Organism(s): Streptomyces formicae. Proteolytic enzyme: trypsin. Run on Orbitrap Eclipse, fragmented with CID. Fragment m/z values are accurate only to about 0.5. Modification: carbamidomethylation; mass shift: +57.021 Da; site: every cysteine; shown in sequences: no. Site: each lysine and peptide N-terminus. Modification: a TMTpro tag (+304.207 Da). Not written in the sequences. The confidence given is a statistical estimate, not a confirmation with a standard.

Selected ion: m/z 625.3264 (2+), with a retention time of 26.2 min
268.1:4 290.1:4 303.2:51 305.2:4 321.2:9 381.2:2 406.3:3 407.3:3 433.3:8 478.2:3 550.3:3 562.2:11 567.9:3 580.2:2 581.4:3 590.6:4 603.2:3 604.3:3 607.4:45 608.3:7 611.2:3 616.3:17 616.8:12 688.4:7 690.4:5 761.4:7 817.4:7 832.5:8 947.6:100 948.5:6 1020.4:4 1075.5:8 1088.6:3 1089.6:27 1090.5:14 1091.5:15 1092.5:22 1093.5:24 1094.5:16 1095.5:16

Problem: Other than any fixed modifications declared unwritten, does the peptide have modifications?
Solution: Modifications to report: none.

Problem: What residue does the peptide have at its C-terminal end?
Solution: That is arginine (R).

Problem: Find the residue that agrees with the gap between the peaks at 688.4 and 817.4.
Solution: The spacing comes out at 129.0. That corresponds to glutamate (E), residue mass 129.0.

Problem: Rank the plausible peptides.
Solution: QEQAADGAR
Posterior probability: 99%

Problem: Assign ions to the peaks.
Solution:
* 303.2 = y3
* 688.4 = y7
* 817.4 = y8
* 433.3 = b1
* 562.2 = b2
* 690.4 = b3
* 761.4 = b4
* 832.5 = b5
* 947.6 = b6
* 1075.5 = b8
* 616.3 = precursor-H2O^2
* 948.5 = b6 iso1

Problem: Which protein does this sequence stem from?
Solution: Transcriptional regulator, GntR family (KY5_5188, A0A291QFB4), residues 97 to 105.

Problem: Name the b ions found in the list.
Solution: b1, b2, b3, b4, b5, b6 and b8.